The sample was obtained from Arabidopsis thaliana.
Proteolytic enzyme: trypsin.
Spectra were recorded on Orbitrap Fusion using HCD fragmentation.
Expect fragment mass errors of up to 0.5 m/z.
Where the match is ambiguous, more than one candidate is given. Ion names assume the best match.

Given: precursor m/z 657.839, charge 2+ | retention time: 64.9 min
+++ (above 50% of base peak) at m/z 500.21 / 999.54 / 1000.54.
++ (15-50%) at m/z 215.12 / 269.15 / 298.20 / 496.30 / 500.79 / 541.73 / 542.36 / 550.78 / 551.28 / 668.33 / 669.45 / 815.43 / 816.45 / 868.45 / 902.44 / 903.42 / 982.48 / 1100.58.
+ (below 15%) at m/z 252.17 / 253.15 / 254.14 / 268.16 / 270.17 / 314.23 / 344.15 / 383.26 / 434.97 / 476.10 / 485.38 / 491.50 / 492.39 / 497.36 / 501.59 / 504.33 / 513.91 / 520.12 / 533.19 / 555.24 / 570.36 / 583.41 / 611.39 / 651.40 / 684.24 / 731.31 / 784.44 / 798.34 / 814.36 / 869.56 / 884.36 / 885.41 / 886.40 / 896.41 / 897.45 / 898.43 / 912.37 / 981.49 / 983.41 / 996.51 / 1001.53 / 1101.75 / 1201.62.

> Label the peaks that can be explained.
y2: 269.15
y3: 383.26
y4: 496.30
y5: 611.39
y6: 668.33
y7: 815.43
y8: 902.44
y9: 999.54
y10: 1100.58
y10^2+: 550.78
y11: 1201.62
b2: 215.12
y2-NH3: 252.17
y6-NH3: 651.40
y7-NH3: 798.34
y8-H2O: 884.36
y8-NH3: 885.41
y9-H2O: 981.49
y9-NH3: 982.48
y10-H2O^2+: 541.73
b3-H2O: 298.20
b5 or y9^2+: 500.21
y4 M+1: 497.36
y6 M+1: 669.45
y7 M+1: 816.45
y8-NH3 M+1: 886.40
y8 M+1: 903.42
y9-NH3 M+1: 983.41
y9 M+1: 1000.54
y10 M+1: 1101.75

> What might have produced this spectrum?
LTTPSFGDLNHL - 0.99

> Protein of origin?
Tubulin beta-6 chain (TUBB6, P29514), residues 217 to 228 (not unique: other genes encoding it, 6).

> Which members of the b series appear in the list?
b2.

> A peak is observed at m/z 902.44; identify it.
At m/z 902.44: y8, corresponding to the last 8 residues (SFGDLNHL), charge 1+.

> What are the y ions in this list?
y2, y3, y4, y5, y6, y7, y8, y9, y10 and y11.